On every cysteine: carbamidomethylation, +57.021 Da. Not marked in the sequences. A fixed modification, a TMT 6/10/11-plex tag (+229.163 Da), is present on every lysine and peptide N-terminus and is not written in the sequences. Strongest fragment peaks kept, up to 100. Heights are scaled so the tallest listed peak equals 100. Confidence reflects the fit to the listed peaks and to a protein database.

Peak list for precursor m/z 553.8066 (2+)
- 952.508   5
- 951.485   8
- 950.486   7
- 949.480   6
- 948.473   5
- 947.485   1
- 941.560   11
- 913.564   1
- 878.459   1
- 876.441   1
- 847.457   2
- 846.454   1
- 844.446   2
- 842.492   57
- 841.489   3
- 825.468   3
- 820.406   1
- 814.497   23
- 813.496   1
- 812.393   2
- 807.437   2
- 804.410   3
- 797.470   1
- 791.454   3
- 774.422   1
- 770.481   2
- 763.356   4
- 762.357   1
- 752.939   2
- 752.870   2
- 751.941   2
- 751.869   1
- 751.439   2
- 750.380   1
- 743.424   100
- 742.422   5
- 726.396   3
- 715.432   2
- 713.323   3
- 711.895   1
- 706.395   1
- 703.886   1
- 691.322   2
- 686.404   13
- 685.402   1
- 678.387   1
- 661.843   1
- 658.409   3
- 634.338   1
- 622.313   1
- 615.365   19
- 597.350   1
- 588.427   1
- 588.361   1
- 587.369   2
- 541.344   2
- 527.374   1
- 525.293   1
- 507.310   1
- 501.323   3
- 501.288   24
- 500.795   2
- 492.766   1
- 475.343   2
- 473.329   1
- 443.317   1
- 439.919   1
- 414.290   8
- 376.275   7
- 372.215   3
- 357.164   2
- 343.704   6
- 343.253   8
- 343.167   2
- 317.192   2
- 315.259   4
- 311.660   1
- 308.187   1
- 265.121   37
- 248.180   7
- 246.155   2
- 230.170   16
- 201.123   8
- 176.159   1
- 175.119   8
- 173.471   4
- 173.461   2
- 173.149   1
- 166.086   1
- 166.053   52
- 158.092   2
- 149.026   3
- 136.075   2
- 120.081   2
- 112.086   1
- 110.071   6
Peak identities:
743.424 → b6
842.492 → b7
166.053 → y1
265.121 → y2
814.497 → a7
615.365 → b4
230.170 → cleaved tag
686.404 → b5
941.560 → b8
414.290 → b2
201.123 → y2-64
343.253 → b1
315.259 → a1
658.409 → a5
726.396 → b6-17
501.323 → b3
825.468 → b7-17
587.369 → a4
715.432 → a6
913.564 → a8
473.329 → a3
597.350 → b4-18
Potential peptides:
#1 IASNAGVVM[Oxidation]	99%
Formula: C44[13C]4H84N11[15N]O15S | Precursor mass error: -1.6 ppm | Intensity explained: 66% | Cleavages seen: 8 of 8 | Protein match: 60S ribosomal protein l23-like protein (CTHT_0074440, G0SI44) | Protein's organism: Chaetomium thermophilum | Residues whose order the peaks leave open: none

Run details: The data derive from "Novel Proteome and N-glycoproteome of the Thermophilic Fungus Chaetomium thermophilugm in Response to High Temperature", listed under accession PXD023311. The origin of the sample is Thermochaetoides thermophila. Conditions of this sample: strain: CGMCC 3.17990; material: mycelium; medium: CCM medium; time: 3 days growth; temperature: 30, 50 and 55 °C mixed in one TMT set; fraction: 8. Digest: trypsin. The peptide ions were fragmented by HCD; the mass spectrometer was Q Exactive Plus.